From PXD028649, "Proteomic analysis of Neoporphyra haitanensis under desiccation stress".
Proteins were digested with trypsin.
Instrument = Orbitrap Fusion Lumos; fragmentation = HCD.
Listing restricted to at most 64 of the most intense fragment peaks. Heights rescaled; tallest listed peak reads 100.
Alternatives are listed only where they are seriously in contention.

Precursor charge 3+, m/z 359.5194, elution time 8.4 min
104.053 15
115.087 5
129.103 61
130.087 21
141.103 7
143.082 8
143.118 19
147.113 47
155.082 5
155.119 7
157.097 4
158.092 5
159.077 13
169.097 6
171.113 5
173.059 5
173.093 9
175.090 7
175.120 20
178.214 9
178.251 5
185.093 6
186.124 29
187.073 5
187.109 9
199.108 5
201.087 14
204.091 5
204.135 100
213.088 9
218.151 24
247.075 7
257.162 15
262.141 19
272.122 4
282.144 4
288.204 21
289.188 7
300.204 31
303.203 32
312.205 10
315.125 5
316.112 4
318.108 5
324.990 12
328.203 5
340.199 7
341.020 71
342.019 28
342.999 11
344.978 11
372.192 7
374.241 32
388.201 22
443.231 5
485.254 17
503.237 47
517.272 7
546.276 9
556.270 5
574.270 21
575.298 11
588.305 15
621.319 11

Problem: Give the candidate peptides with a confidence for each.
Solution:
1) KGAMDAEAVGK 99%

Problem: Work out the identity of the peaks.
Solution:
y1 147.11
y2 204.14
y3 303.20
y4 374.24
b2 186.12
b3 257.16
b4 388.20
b6 574.27
y1-H2O 129.10
y1-NH3 130.09
y2-NH3 187.11
b2-NH3 169.10
a6 546.28
internal DAE 316.11
immonium M 104.05

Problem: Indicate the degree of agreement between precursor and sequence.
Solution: Theoretical m/z = 359.5183, thus error = +2.9 ppm.

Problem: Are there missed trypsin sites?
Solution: missed=1; after K1.

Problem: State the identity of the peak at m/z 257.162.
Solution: At m/z 257.162 the ion is b3, which denotes the first 3 residues (KGA), charge 1+.

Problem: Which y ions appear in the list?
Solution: y1, y2, y3 and y4.